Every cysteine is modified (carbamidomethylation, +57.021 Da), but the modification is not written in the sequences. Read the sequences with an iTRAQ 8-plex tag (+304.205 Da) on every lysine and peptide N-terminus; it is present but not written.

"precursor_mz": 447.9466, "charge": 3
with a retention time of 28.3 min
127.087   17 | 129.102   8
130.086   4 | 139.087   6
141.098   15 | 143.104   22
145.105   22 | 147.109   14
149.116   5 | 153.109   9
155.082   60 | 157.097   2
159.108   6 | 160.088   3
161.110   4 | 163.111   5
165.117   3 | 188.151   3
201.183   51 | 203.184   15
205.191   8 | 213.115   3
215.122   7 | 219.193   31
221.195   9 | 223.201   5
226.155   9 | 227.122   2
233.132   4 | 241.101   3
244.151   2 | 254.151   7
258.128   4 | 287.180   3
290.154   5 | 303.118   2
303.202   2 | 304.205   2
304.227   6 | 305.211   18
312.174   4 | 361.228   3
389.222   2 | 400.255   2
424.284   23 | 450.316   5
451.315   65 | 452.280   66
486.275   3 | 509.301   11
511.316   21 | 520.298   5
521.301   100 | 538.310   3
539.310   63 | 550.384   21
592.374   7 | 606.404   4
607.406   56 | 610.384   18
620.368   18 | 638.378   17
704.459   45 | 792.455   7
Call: FSVPGVK (very strong)
PTMs: only the fixed ones
Precursor mass error: -7.3 ppm
Matched intensity: 65%
Cleavages seen: 6 of 6
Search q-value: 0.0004
Protein: AHNAK nucleoprotein (Ahnak, E9Q616)
Organism: Mus musculus
Measured neutral mass: 1340.818 Da
Order not shown by the fragments: none
Marked peaks:
451.315,y(1) +K
550.384,y(2) +V
607.406,y(3) +G
304.205,y(3)(2+)
704.459,y(4) +P
452.280,b(1) +F
539.310,b(2) +S
638.378,b(3) +V
792.455,b(5) +PG
521.301,b(2)-H2O
620.368,b(3)-H2O
424.284,a(1)
511.316,a(2)
610.384,a(3)
127.087,internal PG-CO
129.102,internal GV-CO
155.082,internal PG
157.097,internal GV
254.151,internal VPG
305.211,cleaved tag

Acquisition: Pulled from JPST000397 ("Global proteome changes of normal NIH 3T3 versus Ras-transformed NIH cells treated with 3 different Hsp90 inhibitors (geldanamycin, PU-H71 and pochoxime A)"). The biological material was derived from Mus musculus. Sample details: material: cultured fibroblast cells; time: 24 h treatment; medium: DMEM with 10% fetal bovine serum; mixed in run: normal NIH-3T3 and Ras-transformed NIH-3T3 cells treated with vehicle (DMSO), geldanamycin, PU-H71 or pochoxime A. Proteins were cut into peptides with trypsin. Instrument used: TripleTOF 5600.